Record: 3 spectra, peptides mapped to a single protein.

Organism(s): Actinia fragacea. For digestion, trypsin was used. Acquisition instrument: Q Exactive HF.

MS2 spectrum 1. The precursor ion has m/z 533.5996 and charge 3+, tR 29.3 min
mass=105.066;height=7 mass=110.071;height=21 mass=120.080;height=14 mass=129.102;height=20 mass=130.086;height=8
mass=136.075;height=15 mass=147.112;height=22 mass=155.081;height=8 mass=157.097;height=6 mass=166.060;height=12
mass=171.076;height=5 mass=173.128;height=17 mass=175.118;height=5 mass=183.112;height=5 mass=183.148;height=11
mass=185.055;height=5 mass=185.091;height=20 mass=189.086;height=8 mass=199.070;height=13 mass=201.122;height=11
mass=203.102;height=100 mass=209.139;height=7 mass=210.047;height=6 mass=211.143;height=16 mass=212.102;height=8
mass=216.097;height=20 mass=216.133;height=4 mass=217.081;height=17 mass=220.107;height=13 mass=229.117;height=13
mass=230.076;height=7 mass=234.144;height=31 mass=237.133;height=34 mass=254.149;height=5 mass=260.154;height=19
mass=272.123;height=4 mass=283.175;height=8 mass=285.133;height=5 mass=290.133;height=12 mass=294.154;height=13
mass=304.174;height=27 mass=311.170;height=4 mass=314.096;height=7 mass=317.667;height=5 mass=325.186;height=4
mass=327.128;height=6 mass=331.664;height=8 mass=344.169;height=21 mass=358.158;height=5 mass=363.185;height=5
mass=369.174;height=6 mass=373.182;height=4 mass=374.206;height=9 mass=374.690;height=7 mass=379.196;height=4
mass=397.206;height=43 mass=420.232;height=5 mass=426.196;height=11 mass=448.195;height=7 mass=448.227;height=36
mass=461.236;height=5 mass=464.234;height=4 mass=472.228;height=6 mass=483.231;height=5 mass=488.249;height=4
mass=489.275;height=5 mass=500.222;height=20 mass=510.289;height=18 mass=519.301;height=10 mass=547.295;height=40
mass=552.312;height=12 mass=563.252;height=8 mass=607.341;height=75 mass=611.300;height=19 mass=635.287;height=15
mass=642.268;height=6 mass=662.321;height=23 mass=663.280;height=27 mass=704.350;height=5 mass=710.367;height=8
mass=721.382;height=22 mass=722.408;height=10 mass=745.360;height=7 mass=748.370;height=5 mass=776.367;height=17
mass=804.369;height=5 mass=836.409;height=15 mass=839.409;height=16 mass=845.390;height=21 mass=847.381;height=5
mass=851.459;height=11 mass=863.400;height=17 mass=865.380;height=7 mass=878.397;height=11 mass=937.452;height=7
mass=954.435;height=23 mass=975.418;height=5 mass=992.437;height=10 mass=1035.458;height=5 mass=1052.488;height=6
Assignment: VHGPGVDTDNPLYSK (prob. 99%)
Labelled peaks: H immonium = 110.071, y1-18 = 129.102, y1-17 = 130.086, Y immonium = 136.075, y1 = 147.112, a2 = 209.139, int(GPG) = 212.102, y2-18 = 216.133, y2 = 234.144, b2 = 237.133, int(PGV) = 254.149, int(GVD) = 272.123, b3 = 294.154, y5(2+) = 304.174, int(GPGV) = 311.170, int(NPL) = 325.186, int(DNP) = 327.128, b7(2+) = 331.664, int(PGVD) = 369.174, b8-18(2+) = 373.182, int(PLY) = 374.206, y3-18 = 379.196, y3 = 397.206, a5 = 420.232, b5 = 448.227, int(PLYS) = 461.236, int(NPLY) = 488.249, y4 = 510.289, a6 = 519.301, b6 = 547.295, y5 = 607.341, b7 = 662.321, y6 = 721.382, b8-18 = 745.360, y7 = 836.409, b9 = 878.397, y8 = 937.452, b10-17 = 975.418, b10 = 992.437, y9-17 = 1035.458, y9 = 1052.488

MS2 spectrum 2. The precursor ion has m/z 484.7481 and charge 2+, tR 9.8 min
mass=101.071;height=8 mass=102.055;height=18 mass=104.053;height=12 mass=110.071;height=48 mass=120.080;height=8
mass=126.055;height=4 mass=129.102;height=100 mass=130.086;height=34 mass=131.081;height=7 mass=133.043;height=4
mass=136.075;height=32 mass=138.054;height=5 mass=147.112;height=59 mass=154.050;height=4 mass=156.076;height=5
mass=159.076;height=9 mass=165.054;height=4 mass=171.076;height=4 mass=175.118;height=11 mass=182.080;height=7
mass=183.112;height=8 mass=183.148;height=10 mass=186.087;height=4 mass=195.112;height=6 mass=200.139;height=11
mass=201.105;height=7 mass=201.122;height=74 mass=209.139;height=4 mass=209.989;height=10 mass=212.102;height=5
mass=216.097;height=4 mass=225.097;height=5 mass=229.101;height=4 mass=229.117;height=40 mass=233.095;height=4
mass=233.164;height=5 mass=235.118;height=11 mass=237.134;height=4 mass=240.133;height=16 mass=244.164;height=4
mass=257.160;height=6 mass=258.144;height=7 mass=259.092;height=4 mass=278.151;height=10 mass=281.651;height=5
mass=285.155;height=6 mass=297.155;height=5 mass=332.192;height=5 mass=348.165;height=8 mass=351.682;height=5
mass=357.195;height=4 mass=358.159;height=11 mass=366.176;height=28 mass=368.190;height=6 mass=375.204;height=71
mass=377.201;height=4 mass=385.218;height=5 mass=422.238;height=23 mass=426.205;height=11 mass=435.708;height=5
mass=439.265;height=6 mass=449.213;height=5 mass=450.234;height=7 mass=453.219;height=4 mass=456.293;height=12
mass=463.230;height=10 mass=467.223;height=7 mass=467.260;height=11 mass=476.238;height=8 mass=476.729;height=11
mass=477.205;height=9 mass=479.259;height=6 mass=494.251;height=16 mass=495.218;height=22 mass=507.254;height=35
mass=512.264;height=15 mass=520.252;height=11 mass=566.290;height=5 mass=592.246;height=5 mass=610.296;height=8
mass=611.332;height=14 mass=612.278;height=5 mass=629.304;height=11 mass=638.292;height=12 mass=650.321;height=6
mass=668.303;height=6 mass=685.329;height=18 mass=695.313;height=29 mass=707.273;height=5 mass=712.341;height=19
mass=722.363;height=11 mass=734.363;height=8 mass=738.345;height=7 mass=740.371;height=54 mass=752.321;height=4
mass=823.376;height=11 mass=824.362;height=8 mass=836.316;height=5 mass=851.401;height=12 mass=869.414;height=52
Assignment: VEEVHPMK (prob. 99%)
Labelled peaks: E immonium = 102.055, M immonium = 104.053, H immonium = 110.071, y1-18 = 129.102, y1-17 = 130.086, y1 = 147.112, a2 = 201.122, b2 = 229.117, y2 = 278.151, int(EVH-18) = 348.165, y3-18 = 357.195, b3 = 358.159, int(EVH) = 366.176, y3 = 375.204, y7-18(2+) = 426.205, int(EVHP) = 463.230, y4-18 = 494.251, int(EEVH) = 495.218, y4 = 512.264, y5 = 611.332, y6-18 = 722.363, y6 = 740.371, y7-18 = 851.401, y7 = 869.414

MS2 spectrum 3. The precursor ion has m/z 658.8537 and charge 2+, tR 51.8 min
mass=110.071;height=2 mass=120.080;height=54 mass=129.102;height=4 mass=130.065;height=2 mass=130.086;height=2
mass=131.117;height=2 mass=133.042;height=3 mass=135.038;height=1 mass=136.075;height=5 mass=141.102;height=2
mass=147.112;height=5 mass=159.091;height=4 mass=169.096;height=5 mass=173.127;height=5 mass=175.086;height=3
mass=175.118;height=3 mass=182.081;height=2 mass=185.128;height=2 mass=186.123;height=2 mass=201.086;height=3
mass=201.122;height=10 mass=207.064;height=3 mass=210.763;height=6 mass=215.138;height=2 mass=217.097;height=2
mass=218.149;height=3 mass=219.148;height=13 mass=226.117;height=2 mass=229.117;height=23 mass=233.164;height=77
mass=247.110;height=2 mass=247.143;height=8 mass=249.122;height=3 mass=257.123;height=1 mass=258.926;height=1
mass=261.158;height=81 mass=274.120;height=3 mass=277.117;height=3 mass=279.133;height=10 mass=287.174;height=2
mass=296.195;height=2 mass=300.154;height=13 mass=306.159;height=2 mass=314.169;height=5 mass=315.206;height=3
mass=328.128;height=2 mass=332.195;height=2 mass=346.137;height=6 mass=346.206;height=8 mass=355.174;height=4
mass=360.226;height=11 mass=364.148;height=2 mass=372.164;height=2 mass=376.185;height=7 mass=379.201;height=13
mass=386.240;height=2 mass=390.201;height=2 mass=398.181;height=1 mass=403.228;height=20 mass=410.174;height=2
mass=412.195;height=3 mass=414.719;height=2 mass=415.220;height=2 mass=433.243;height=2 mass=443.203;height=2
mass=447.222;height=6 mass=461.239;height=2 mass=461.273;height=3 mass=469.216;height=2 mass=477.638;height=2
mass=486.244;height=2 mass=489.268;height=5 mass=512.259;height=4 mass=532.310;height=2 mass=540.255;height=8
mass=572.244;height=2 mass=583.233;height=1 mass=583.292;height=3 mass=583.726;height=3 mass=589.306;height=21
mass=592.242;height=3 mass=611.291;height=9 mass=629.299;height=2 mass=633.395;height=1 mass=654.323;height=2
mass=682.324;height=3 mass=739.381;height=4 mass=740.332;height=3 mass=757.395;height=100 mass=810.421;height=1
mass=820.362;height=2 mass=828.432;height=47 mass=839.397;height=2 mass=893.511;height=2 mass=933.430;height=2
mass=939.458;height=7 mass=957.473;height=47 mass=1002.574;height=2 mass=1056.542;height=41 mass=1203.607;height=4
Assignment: LFVEAPAWGGAAK (prob. 99%)
Labelled peaks: F immonium = 120.080, y1-18 = 129.102, y1-17 = 130.086, int(AP-28) = 141.102, y1 = 147.112, W immonium = 159.091, int(AP) = 169.096, int(EA) = 201.086, y2-17 = 201.122, y2 = 218.149, int(FV-28) = 219.148, int(VE) = 229.117, a2 = 233.164, int(FV) = 247.143, int(GGAA) = 257.123, b2 = 261.158, int(VEA) = 300.154, y4 = 346.206, int(PAW) = 355.174, b3 = 360.226, int(AWGG) = 372.164, int(FVE) = 376.185, y8(2+) = 379.201, y5 = 403.228, int(PAWG) = 412.195, y9(2+) = 414.719, int(FVEA) = 447.222, a4 = 461.273, int(PAWGG) = 469.216, b4 = 489.268, int(PAWGGA) = 540.255, y6 = 589.306, y8 = 757.395, y9 = 828.432, y10-18 = 939.458, y10 = 957.473, y11 = 1056.542, y12 = 1203.607

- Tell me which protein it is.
  Filamin-A-like (LOC116305872, A0A6P8IWE9, Actinia tenebrosa).